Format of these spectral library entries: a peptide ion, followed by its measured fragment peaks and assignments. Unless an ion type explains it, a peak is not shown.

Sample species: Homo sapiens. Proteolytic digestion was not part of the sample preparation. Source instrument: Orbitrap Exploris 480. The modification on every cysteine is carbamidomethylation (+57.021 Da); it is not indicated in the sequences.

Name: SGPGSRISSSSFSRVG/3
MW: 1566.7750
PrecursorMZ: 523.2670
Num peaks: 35
117.066 78 a2
120.081 71 imm(F)
127.087 44 int GP-CO
145.061 108 b2
147.077 18 int SS-CO
155.082 35 int GP
175.072 16 int SS
283.159 26 y5²⁺
326.674 18 y6²⁺
328.179 16 b7²⁺
371.695 14 b8²⁺
418.241 129 y4
449.724 17 b10-H2O²⁺
475.248 999 y14³⁺
494.256 41 y15³⁺
517.268 32 p-H2O³⁺
517.594 18 p-NH3³⁺
565.309 136 y5
591.818 20 y11²⁺
598.330 16 int PGSRIS
635.331 91 y12²⁺
652.343 137 y6
654.841 35 y13-H2O²⁺
655.343 48 y13-H2O²⁺ 13C
663.843 505 y13²⁺
703.370 30 y14-H2O²⁺
703.861 21 y14-NH3²⁺
712.370 431 y14²⁺
739.374 56 y7
740.880 73 y15²⁺
826.404 53 y8
829.419 25 b9
913.432 29 y9
916.455 22 b10
1003.488 17 b11
Match probability: 99%

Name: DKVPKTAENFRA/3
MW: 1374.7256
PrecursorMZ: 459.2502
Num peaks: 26
102.055 49 imm(E)
120.081 78 imm(F)
145.097 38 int TA-CO
173.092 38 int TA
226.119 251 b2-H2O
226.155 286 int PK
244.130 271 b2
315.202 51 a3
325.187 104 b3-H2O
335.201 44 b6²⁺
343.198 203 b3
393.226 51 y3
420.908 117 y11³⁺
453.249 150 p-H2O³⁺
453.576 192 p-NH3³⁺
468.749 126 y8²⁺
507.266 151 y4
508.269 260 y9-H2O²⁺
517.275 999 y9²⁺
557.801 50 y10-H2O²⁺
566.809 430 y10²⁺
636.309 194 y5
707.348 228 y6
790.391 62 y7-H2O
808.395 422 y7
936.490 94 y8
Match probability: 99%

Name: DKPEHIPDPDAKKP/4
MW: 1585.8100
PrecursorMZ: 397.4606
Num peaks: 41
110.071 339 imm(H)
116.071 666 y1
185.092 185 int PD-CO
200.140 115 int AK
213.087 817 int PD
222.153 842 y4²⁺
226.119 245 b2-H2O
227.103 59 b2-NH3
244.130 124 b2
244.166 161 y2
251.151 56 int HI
257.198 75 int KK
284.125 113 int PDA
304.146 361 b5²⁺
319.189 79 y6-H2O²⁺
328.192 999 y6²⁺
328.234 83 int AKK
360.686 122 b6²⁺
364.162 241 int PEH
372.263 66 y3
376.702 73 y7-H2O²⁺
385.706 60 y7²⁺
393.208 59 p-NH3⁴⁺
412.218 152 int PDAK
425.167 89 int PDPD
434.233 542 y8²⁺
443.293 78 y4
448.572 156 y12³⁺
466.726 296 b8²⁺
477.249 269 int PEHI
492.258 128 int KPEH
540.315 250 y5-H2O
558.326 183 y5
572.766 81 b10²⁺
590.265 59 b5-NH3
607.284 697 b5
655.377 287 y6
689.325 277 int PEHIPD
720.367 169 b6
752.401 86 y7-H2O
770.411 103 y7
Match probability: 98%